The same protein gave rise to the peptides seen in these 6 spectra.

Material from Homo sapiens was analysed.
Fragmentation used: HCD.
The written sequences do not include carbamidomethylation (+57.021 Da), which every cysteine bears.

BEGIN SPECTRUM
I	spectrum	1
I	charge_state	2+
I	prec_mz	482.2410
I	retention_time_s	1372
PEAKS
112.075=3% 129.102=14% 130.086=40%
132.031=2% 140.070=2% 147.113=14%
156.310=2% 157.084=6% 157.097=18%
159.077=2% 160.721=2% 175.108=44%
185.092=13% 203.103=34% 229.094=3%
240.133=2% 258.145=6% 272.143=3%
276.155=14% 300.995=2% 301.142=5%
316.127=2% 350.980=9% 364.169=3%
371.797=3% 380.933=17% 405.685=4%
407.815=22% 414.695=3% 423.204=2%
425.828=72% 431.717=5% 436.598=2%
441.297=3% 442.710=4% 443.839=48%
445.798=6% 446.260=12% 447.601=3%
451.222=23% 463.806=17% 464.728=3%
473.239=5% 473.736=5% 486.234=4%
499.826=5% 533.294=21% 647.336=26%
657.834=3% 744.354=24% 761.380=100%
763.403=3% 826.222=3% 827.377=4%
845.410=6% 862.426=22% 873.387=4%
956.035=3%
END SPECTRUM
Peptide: TTNNSGLEK
Confidence: high, 99%
Labelled peaks:
129.102 → y1-H2O
130.086 → y1-NH3
147.113 → y1
175.108 → a2
185.092 → b2-H2O
203.103 → b2
229.094 → internal NN
258.145 → y2-H2O
276.155 → y2
316.127 → internal NNS
423.204 → y8-NH3++
431.717 → y8++
446.260 → y4
473.239 → parent-H2O++
473.736 → parent-H2O++ M+1
533.294 → y5
647.336 → y6
744.354 → y7-NH3
761.380 → y7
862.426 → y8

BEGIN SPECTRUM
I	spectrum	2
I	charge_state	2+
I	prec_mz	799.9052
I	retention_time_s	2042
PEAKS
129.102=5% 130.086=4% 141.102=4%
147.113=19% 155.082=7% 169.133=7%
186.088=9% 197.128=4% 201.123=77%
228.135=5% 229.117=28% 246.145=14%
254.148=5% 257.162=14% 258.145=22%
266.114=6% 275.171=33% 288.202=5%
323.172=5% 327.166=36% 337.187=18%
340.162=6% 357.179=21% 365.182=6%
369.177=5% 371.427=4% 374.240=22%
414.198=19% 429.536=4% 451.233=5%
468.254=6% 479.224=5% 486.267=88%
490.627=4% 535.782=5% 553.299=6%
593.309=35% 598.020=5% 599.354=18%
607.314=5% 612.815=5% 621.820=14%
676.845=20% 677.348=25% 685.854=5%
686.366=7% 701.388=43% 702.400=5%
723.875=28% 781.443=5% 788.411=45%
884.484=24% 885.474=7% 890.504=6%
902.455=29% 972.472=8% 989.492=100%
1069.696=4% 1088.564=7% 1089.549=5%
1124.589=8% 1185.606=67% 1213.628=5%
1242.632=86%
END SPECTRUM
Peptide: DLQGPVSNSPTEVQK
Confidence: high, 99%
Labelled peaks:
129.102 → y1-H2O
130.086 → y1-NH3
147.113 → y1
155.082 → internal GP
169.133 → internal PV-CO
186.088 → internal QG
197.128 → internal PV
201.123 → a2
228.135 → internal VQ
229.117 → b2
254.148 → internal GPV
257.162 → y2-H2O
258.145 → y2-NH3
275.171 → y2
357.179 → b3
374.240 → y3
414.198 → b4
535.782 → y10-H2O++
593.309 → y11++
612.815 → y12-H2O++
621.820 → y12++
676.845 → y13-H2O++
677.348 → y13-H2O++ M+1
685.854 → y13++
701.388 → y6
788.411 → y7
902.455 → y8
972.472 → y9-NH3
989.492 → y9
1088.564 → y10
1185.606 → y11
1242.632 → y12

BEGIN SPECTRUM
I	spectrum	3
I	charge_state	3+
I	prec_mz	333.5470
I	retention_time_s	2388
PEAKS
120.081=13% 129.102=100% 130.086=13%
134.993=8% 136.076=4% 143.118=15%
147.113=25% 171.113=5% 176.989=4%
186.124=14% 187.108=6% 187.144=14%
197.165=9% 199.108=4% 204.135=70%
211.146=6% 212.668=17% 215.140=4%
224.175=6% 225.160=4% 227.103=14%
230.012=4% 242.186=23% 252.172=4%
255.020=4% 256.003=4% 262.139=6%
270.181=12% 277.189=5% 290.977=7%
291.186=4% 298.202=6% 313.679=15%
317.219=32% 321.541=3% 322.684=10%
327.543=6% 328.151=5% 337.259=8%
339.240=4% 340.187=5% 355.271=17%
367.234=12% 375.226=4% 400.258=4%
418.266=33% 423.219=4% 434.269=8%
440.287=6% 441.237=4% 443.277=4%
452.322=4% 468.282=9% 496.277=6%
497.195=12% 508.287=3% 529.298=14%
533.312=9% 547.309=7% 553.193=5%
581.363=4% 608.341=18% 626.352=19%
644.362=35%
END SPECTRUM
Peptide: LKLPETLGK
Confidence: high, 99%
Labelled peaks:
129.102 → y1-H2O
130.086 → y1-NH3
143.118 → internal LG-CO
147.113 → y1
171.113 → internal LG
186.124 → y2-H2O
187.108 → y2-NH3
187.144 → internal TL-CO
199.108 → internal PE-CO
204.135 → y2
211.146 → internal LP
215.140 → internal TL
224.175 → b2-H2O
225.160 → b2-NH3
227.103 → internal PE
242.186 → b2
291.186 → b5++
313.679 → y6-H2O++
317.219 → y3
322.684 → y6++
327.543 → parent-H2O+++
328.151 → internal PET
337.259 → b3-H2O
339.240 → internal KLP
340.187 → internal LPE
355.271 → b3
400.258 → y4-H2O
418.266 → y4
434.269 → y8-H2O++
441.237 → internal LPET
443.277 → y8++
452.322 → b4
468.282 → internal KLPE
529.298 → y5-H2O
547.309 → y5
581.363 → b5
626.352 → y6-H2O
644.362 → y6

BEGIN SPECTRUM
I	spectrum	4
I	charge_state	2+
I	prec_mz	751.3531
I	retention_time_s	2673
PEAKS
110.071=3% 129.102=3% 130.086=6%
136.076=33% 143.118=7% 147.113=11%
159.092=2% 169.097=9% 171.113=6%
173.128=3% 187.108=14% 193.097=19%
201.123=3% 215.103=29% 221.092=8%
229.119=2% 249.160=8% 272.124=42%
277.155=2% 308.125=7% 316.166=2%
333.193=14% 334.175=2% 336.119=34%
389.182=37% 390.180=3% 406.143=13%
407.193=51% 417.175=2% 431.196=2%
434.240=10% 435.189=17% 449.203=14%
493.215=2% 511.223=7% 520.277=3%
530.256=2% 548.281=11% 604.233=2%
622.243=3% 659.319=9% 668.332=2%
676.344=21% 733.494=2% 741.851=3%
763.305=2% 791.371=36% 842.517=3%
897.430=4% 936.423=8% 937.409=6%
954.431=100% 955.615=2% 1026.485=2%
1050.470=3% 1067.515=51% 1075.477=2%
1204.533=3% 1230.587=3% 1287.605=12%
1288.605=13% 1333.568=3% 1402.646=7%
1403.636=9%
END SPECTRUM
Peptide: VDGYIYDQNTWK
Confidence: high, 99%
Labelled peaks:
129.102 → y1-H2O
130.086 → y1-NH3
136.076 → Imm-Y
147.113 → y1
159.092 → Imm-W
187.108 → a2
193.097 → internal GY-CO
215.103 → b2
221.092 → internal GY
249.160 → internal YI-CO
272.124 → b3
277.155 → internal YI
316.166 → y2-NH3
333.193 → y2
334.175 → internal GYI
336.119 → internal DGY
407.193 → a4
417.175 → b4-H2O
434.240 → y3
435.189 → b4
449.203 → internal DGYI
659.319 → y5-NH3
676.344 → y5
791.371 → y6
936.423 → b8-H2O
954.431 → b8
1067.515 → y8
1230.587 → y9
1287.605 → y10
1288.605 → y10 M+1
1402.646 → y11

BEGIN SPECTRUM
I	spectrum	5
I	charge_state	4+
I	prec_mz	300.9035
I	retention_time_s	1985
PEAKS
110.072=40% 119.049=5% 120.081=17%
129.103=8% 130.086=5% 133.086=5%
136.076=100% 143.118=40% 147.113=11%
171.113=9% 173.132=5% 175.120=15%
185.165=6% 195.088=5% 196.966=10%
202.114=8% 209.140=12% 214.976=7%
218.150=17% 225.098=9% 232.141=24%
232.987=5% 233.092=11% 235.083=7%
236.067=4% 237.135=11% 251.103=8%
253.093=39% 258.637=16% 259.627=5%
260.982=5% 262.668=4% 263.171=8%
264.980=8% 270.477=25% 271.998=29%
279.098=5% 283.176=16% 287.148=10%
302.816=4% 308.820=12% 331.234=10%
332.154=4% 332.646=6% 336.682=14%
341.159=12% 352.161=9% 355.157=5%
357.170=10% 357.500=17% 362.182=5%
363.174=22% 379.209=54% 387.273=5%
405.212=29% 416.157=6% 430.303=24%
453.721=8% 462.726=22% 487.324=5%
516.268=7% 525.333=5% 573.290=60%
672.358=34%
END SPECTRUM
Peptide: IYDHVGHFGR
Confidence: high, 99%
Labelled peaks:
110.072 → Imm-H
120.081 → Imm-F
136.076 → Imm-Y
175.120 → y1
195.088 → internal GH
209.140 → internal HV-CO
225.098 → internal DH-CO
232.141 → y2
237.135 → internal HV
251.103 → internal YD-CO
253.093 → internal DH
258.637 → y4++
270.477 → y7+++
279.098 → internal YD
287.148 → y5++
308.820 → y8+++
336.682 → y6++
352.161 → internal DHV
362.182 → y3-NH3
363.174 → y9+++
379.209 → y3
405.212 → y7++
416.157 → internal YDH
453.721 → y8-H2O++
462.726 → y8++
516.268 → y4
573.290 → y5
672.358 → y6

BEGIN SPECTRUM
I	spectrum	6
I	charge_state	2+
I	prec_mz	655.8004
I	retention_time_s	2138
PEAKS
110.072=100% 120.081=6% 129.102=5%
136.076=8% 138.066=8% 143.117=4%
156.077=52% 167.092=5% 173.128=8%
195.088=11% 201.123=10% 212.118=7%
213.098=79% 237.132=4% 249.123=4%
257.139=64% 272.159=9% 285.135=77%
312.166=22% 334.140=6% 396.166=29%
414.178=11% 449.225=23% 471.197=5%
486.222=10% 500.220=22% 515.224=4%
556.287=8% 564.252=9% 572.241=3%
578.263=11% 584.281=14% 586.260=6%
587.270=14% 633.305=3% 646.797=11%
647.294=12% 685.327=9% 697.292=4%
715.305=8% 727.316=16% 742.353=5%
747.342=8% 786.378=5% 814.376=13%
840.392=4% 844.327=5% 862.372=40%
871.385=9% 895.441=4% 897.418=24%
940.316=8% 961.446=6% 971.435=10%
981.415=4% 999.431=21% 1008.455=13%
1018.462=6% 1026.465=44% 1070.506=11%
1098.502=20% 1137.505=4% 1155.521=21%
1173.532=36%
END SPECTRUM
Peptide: HFEGIYDHVGH
Confidence: high, 99%
Labelled peaks:
110.072 → Imm-H
120.081 → Imm-F
136.076 → Imm-Y
138.066 → y1-H2O
156.077 → y1
195.088 → y2-H2O
213.098 → y2
237.132 → internal HV
257.139 → a2
285.135 → b2
312.166 → y3
334.140 → internal FEG
396.166 → b3-H2O
414.178 → b3
449.225 → y4
471.197 → b4
500.220 → b8++
515.224 → internal YDHV
556.287 → a5
564.252 → y5
578.263 → b10++
584.281 → b5
587.270 → y10++
646.797 → parent-H2O++
647.294 → parent-H2O++ M+1
727.316 → y6
747.342 → b6
840.392 → y7
862.372 → b7
897.418 → y8
971.435 → a8
981.415 → b8-H2O
999.431 → b8
1008.455 → y9-H2O
1026.465 → y9
1070.506 → a9
1098.502 → b9
1137.505 → b10-H2O
1155.521 → b10
1173.532 → y10

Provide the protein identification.
Solute carrier family 22 member 16 (SLC22A16, Q86VW1).

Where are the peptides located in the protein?
HFEGIYDHVGH (5-15), IYDHVGHFGR (9-18), VDGYIYDQNTWK (126-137), DLQGPVSNSPTEVQK (329-343), LKLPETLGK (522-530), TTNNSGLEK (556-564).

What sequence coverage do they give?
That is 59 of 577 residues, so 10%.